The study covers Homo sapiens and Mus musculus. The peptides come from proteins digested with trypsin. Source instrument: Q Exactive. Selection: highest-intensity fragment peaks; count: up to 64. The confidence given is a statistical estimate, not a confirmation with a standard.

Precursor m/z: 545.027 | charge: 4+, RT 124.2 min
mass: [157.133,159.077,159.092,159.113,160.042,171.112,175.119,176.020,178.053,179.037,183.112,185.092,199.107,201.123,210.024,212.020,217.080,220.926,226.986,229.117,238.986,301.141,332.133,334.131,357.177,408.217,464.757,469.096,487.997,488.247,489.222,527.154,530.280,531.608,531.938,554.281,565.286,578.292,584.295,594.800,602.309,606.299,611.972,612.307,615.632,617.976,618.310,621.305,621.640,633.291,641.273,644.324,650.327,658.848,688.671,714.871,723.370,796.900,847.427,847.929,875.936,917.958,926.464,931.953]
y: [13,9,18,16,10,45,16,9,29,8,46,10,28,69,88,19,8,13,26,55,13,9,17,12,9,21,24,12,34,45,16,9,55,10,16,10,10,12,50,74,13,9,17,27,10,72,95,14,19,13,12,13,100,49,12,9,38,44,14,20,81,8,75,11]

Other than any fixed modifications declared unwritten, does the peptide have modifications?
Yes. Modification list: carbamidomethylation on C17.

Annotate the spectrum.
159.08 = internal TG, 171.11 = internal IG, 175.12 = y(1), 199.11 = internal PT, 201.12 = a(2), 229.12 = b(2), 357.18 = internal PTGT, 408.22 = y(7)(2+), 464.76 = y(8)(2+), 488.00 = y(17)(4+), 488.25 = y(17)(4+) isotope, 489.22 = y(4), 530.28 = y(9)(2+), 531.61 = y(13)(3+), 531.94 = y(13)(3+) isotope, 565.29 = y(14)(3+), 584.30 = y(15)(3+), 594.80 = y(10)(2+), 602.31 = y(5), 617.98 = y(16)(3+), 618.31 = y(16)(3+) isotope, 650.33 = y(17)(3+), 658.85 = y(11)(2+), 688.67 = y(18)(3+), 723.37 = y(12)(2+), 796.90 = y(13)(2+), 847.43 = y(14)(2+), 847.93 = y(14)(2+) isotope, 875.94 = y(15)(2+), 926.46 = y(16)(2+)

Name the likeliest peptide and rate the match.
LDPTGTFEKEMIGRIPC[Carbamidomethyl]GR (99%)